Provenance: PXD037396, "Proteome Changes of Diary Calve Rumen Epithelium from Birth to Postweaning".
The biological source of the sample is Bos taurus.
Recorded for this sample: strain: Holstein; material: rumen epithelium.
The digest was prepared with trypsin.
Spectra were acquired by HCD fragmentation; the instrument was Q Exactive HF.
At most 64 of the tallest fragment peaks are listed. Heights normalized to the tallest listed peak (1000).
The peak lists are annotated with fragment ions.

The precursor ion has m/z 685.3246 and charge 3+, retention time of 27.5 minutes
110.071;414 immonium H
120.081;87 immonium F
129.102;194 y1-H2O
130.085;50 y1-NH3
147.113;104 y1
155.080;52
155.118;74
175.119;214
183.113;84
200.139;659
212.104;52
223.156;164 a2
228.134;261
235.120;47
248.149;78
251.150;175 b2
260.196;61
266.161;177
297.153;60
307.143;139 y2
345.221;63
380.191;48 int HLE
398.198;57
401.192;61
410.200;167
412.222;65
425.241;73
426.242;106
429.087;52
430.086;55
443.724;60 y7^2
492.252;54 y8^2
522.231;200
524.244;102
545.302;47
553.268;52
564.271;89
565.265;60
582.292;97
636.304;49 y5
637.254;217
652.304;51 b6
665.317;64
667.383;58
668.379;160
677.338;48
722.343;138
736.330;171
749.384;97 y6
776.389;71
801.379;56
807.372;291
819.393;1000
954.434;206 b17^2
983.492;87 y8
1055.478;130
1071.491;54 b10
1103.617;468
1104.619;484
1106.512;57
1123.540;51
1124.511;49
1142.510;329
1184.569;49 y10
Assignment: HLQDGTFASNPHLESLC(+57.02)K
Assignment confidence: 90%
Mods: carbamidomethylation on C17; Chemical formula: C88H136N26O29S; Monoisotopic mass: 2052.9687 Da; Backbone bonds with an ion: 9 of 17; Precursor neutral mass: 2052.952 Da; Residues whose order the peaks leave open: H1-L2, Q3-T6, F7-A8, S9-N10, E14-L16
Further peaks fit a co-eluting peptide: NLSTFAVDGGTC(+57.02)K, 2+, precursor 685.32. Ions: b2 228.134, y5 522.231, y7 736.330, y10 1055.478, y11 1142.510